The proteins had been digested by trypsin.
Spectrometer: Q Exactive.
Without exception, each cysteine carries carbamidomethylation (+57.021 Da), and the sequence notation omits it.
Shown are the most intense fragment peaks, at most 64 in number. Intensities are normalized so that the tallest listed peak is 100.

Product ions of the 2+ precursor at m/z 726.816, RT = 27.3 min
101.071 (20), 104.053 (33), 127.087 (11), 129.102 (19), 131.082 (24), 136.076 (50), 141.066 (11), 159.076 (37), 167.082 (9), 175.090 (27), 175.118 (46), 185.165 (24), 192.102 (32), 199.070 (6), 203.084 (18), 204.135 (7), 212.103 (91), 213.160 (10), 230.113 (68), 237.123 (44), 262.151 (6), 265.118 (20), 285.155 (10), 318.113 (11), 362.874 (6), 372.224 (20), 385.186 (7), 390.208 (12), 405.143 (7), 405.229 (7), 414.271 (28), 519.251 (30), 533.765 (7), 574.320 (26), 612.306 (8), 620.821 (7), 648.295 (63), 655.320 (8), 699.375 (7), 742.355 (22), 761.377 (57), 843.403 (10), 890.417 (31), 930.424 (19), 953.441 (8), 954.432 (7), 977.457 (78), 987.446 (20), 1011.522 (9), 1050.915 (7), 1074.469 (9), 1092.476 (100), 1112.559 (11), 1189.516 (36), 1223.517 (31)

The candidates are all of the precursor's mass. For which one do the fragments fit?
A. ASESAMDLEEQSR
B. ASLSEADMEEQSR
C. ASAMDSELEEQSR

C, that is, ASAMDSELEEQSR. Ion matches (b and y): 7 for A, 6 for B and 12 for C.

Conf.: almost certain, 99%
Annotation: 175.118 = y1, 262.151 = y2, 390.208 = y3, 519.251 = y4, 648.295 = y5, 761.377 = y6, 890.417 = y7, 977.457 = y8, 1092.476 = y9, 1223.517 = y10, 159.076 = b2, 230.113 = b3, 1074.469 = y9-H2O, 141.066 = b2-H2O, 212.103 = b3-H2O, 131.082 = a2, 175.090 = int. AM-CO, 203.084 = int. AM, 318.113 = int. AMD, 405.143 = int. SAMD, 101.071 = Q immonium, 104.053 = M immonium